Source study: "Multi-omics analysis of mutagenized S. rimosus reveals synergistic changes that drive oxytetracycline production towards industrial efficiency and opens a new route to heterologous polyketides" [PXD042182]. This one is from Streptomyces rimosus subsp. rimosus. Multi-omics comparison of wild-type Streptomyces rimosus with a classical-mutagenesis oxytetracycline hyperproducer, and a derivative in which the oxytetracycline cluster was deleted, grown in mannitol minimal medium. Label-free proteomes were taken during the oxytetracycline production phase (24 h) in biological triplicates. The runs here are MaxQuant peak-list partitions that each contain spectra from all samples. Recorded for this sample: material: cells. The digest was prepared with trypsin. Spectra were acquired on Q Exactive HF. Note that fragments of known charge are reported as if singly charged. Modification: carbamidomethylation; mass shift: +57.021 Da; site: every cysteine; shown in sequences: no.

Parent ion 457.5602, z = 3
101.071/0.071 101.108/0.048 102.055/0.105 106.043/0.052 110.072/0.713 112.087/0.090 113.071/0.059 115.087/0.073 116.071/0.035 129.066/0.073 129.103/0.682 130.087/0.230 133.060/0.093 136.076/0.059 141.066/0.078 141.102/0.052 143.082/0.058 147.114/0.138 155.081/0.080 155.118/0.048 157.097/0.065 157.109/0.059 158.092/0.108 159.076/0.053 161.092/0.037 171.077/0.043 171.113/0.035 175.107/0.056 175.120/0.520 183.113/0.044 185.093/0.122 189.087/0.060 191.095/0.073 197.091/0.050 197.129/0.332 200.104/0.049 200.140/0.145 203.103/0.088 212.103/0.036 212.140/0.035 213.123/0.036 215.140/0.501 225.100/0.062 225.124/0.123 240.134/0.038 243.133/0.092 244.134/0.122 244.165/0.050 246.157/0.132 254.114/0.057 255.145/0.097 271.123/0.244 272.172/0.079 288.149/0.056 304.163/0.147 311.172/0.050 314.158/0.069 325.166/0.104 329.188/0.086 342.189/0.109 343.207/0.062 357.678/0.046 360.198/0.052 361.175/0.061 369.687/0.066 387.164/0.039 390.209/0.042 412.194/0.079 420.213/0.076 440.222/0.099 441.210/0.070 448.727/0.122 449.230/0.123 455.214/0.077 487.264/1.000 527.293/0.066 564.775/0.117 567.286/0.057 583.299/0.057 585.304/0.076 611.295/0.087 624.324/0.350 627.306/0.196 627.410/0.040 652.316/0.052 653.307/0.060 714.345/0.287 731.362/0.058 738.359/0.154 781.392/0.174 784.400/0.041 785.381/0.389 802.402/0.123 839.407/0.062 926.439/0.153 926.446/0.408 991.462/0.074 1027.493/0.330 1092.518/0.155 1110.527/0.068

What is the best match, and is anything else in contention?
ELTTSTNHPNTR - 0.99

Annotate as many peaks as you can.
a1: 102.055
imm H: 110.072
imm R-NH3: 112.087
y1-H2O: 157.109
y1-NH3: 158.092
y1: 175.120
a2: 215.140
b2-H2O: 225.124
b2: 243.133
y4++: 244.134
y6-NH3++: 361.175
y6++: 369.687
y3: 390.209
y7++: 420.213
y8-NH3++: 455.214
y4: 487.264
y10++: 564.775
y5: 624.324
y6: 738.359
y7: 839.407
y8: 926.446
y9: 1027.493
y10-H2O: 1110.527

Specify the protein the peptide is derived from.
Endonuclease YhcR (yhcR2, A0ABY3ZAI3), residues 346 to 357.

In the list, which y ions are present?
y1, y3, y4, y5, y6, y7, y8, y9 and y10.